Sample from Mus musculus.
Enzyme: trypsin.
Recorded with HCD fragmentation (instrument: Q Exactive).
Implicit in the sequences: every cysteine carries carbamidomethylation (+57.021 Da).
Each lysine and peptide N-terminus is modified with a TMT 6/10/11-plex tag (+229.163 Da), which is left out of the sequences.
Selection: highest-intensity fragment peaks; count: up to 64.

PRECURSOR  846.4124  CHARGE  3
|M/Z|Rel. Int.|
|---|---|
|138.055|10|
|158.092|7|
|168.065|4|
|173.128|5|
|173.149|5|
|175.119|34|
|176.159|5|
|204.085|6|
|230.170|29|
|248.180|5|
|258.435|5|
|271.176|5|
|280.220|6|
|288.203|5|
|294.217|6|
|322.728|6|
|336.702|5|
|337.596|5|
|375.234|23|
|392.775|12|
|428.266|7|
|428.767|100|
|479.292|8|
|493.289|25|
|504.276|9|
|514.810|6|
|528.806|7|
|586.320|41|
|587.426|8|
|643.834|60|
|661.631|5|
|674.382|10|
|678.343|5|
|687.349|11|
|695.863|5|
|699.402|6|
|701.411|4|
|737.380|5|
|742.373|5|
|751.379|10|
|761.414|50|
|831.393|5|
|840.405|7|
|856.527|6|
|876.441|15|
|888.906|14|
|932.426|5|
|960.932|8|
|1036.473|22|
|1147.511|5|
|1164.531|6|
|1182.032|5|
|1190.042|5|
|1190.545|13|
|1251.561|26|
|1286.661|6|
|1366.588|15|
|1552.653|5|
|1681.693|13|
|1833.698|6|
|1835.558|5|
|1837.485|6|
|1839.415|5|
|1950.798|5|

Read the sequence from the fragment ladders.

Precursor neutral mass is 2536.215 Da (m/z 846.4124, charge state 3+).

y series | from C-terminus | start H2O + H+ (19.018):
y1 175.119: +156.101 = R
y2 288.203: +113.084 = L/I
y3 375.234: +87.031 = S
y4 504.276: +129.042 = E
y6 674.382: +170.106 = a gap, perhaps A + V, or G + L/I
y7 761.414: +87.032 = S
y8 876.441: +115.027 = D
y9 1036.473: +160.032 = C(+57.02)
y10 1164.531: +128.058 = Q
y11 1251.561: +87.030 = S
y12 1366.588: +115.027 = D
y? 1552.653: +186.065 = a gap, perhaps W, or A + D, or E + G
y? 1681.693: +129.040 = E
y? 1950.798: +269.105 = a stretch of undetermined residues
Step from the last y ion to MH+: 586.42 = K(+229.16) with the terminal +229.16

For the b series, read from the N-terminus and start from a proton (1.007):
b1 587.426: +586.419 = K(+229.16) with the terminal +229.16
b? 856.527: +269.101 = a stretch of undetermined residues
b? 1286.661: +430.134 = a stretch of undetermined residues

Result: K[269.101]E[186.065]DSQCDS[170.106]ESLR, incomplete where a mass is shown. Read L as L or I.

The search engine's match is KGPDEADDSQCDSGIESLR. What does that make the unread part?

GPD weighs 269.101, for the gap of 269.101.
AD weighs 186.064, for the gap of 186.065.
GI weighs 170.106, for the gap of 170.106.
Its calculated mass is 2536.212 Da, and the precursor gives 2536.215.

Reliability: confident, 99%
Fragment ions: y1-NH3 at 158.092; y1 at 175.119; intact tag at 230.170; y2-NH3 at 271.176; y2 at 288.203; b1^2 at 294.217; b2^2 at 322.728; y3 at 375.234; b4^2 at 428.767; b5^2 at 493.289; y4 at 504.276; b6^2 at 528.806; b7^2 at 586.320; b1 at 587.426; b8^2 at 643.834; y6 at 674.382; b9-H2O^2 at 678.343; b9^2 at 687.349; b10-H2O^2 at 742.373; b10^2 at 751.379; y7 at 761.414; b11^2 at 831.393; precursor-H2O^3 at 840.405; b4 at 856.527; y8 at 876.441; b12^2 at 888.906; b13^2 at 932.426; b14^2 at 960.932; y9 at 1036.473; y10-NH3 at 1147.511; y10 at 1164.531; y11 at 1251.561; b8 at 1286.661; y12 at 1366.588; y14 at 1552.653; y15 at 1681.693; y18 at 1950.798